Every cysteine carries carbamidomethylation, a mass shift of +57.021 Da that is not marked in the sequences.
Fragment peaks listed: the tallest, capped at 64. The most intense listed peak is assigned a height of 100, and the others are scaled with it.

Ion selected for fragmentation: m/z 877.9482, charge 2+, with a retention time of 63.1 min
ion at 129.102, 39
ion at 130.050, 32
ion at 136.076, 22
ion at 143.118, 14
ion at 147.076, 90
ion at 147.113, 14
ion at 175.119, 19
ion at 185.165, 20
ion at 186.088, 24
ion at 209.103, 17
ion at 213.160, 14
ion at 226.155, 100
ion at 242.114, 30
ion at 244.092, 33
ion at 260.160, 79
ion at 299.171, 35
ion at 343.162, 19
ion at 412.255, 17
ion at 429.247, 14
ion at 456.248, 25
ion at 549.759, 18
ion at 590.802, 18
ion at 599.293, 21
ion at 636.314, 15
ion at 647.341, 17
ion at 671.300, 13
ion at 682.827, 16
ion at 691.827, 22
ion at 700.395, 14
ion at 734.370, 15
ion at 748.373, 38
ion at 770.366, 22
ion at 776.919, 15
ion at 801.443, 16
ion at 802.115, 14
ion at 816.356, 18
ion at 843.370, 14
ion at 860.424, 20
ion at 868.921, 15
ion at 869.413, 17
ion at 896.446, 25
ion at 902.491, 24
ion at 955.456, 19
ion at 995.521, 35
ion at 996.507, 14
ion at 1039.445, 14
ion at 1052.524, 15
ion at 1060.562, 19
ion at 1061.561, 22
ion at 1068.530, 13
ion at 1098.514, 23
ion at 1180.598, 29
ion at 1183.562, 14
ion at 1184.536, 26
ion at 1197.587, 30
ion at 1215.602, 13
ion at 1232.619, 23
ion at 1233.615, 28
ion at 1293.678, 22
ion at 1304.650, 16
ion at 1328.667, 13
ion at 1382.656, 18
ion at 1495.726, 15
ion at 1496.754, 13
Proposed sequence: SDPKPGGTTQEVGQLLQ (favoured, 70%)
Interpreted peaks: [(147.076, "y1 +Q"), (260.160, "y2 +L"), (776.919, "y15^2+"), (1098.514, "b11"), (549.759, "b11^2+"), (1197.587, "b12 +V"), (599.293, "b12^2+"), (1382.656, "b14 +GQ"), (691.827, "b14^2+"), (1495.726, "b15 +L"), (748.373, "b15^2+"), (130.050, "y1-NH3"), (682.827, "b14-H2O^2+"), (299.171, "GQL internal"), (412.255, "GQLL internal")]

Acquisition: Origin (species): Mus musculus. Experimental condition: strain: C57BL/6; material: jejunum enterocytes. Proteins were proteolysed with trypsin. MS/MS fragmentation: HCD.